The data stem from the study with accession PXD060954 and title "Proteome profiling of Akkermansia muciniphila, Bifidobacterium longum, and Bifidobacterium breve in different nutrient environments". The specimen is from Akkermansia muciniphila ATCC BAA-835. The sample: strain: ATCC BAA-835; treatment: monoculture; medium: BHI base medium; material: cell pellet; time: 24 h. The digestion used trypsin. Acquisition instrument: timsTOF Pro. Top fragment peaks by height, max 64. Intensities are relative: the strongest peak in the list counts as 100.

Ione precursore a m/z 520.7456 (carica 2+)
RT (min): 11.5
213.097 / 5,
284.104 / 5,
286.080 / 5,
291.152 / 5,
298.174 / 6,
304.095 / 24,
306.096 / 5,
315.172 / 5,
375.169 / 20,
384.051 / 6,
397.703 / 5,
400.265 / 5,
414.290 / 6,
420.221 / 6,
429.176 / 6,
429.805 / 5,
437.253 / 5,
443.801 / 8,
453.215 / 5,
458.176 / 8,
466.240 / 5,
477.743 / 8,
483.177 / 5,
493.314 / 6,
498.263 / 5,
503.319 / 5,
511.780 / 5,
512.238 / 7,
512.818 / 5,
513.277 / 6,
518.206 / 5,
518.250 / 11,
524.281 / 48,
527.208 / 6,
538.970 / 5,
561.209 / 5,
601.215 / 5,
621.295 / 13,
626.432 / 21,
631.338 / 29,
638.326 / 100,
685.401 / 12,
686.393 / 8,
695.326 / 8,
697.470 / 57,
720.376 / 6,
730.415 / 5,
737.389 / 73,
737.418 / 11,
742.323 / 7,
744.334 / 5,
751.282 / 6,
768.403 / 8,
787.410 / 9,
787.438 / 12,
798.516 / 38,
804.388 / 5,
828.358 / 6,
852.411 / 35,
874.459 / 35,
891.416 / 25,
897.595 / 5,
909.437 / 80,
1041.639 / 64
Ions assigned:
* 286.08 = b3-H2O
* 304.10 = b3
* 420.22 = y3-NH3
* 437.25 = y3
* 512.24 = precursor-NH3++
* 524.28 = y4
* 621.30 = y5-NH3
* 638.33 = y5
* 720.38 = y6-NH3
* 737.39 = y6
* 852.41 = y7
* 891.42 = y8-H2O
* 909.44 = y8
Candidates:
  MGDVNSYVR - very strong, 99%
Theoretical neutral mass: 1039.4757 Da
Explained intensity: 44%
Bond coverage: 6 of 8
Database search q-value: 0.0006
Source protein: PDZ domain-containing protein (Amuc_2107, B2UPN8)
Position in protein: 322-330
Residues the ladder does not order: Y7-R9